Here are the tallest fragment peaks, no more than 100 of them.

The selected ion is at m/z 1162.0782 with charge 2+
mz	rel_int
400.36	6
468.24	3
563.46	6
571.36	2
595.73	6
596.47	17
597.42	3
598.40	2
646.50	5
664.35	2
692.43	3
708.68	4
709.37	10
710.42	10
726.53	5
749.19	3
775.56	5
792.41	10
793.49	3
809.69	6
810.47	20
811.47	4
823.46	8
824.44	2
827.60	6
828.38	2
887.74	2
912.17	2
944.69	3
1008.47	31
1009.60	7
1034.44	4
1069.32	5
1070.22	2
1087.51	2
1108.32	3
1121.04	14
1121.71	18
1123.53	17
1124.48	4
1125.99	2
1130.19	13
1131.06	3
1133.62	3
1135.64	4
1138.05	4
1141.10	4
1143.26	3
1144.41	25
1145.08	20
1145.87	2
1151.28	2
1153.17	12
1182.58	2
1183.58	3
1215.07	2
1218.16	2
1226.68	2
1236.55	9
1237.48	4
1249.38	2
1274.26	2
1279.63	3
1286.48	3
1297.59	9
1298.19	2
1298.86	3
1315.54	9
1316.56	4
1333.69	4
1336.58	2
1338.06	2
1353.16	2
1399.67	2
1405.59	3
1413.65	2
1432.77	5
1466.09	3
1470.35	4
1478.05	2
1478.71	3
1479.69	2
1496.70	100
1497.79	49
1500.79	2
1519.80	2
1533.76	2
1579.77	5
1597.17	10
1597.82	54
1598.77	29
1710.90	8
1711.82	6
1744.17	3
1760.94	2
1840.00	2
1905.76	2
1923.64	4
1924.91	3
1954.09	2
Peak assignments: y4+ = 400.36, y6+ +M(+15.99)Y = 710.42, y7+ +L = 823.46, y9+ +GQ = 1008.47, y10+ +D = 1123.53, y11+ +L = 1236.55, y12+ +Y = 1399.67, y13+ +P = 1496.70, y14+ +T = 1597.82, y15+ +I = 1710.90, y16+ +E = 1840.00, y17+ +N = 1954.09, b6+ = 726.53, b9+ +TPY = 1087.51, b11+ +LD = 1315.54, b13+ +GQ = 1500.79, b15+ +LM(+15.99) = 1760.94, y6-H2O+ = 692.43, y13-H2O+ = 1478.71, y14-H2O+ = 1579.77, b6-NH3+ = 709.37, b7-NH3+ = 810.47, b10-H2O+ = 1182.58, b10-NH3+ = 1183.58, b11-H2O+ = 1297.59, prec-H2O++ = 1153.17, b7-NH3+ M+1 = 811.47, y7+ M+1 = 824.44, y9+ M+1 = 1009.60, y10+ M+1 = 1124.48, y11+ M+1 = 1237.48, b11+ M+1 = 1316.56, y13+ M+1 = 1497.79, y14+ M+1 = 1598.77, y15+ M+1 = 1711.82
Putative IDs:
#1 QQLNEITPYLDGQLM(+15.99)YGPAR (strong, 90%)
PTMs: oxidation on M15
Calculated mass: 2322.1314 Da
Precursor mass error: +4.5 ppm
Bonds covered: 13 of 19
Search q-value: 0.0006

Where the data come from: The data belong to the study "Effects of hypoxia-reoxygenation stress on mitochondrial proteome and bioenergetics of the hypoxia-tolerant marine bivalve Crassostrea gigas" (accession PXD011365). Sampled organism(s): Magallana gigas. The sample: material: gill mitochondria. Cleaved with trypsin. Peptide fragmentation: CID. Fragments were measured at unit resolution, so match them within 0.5 m/z.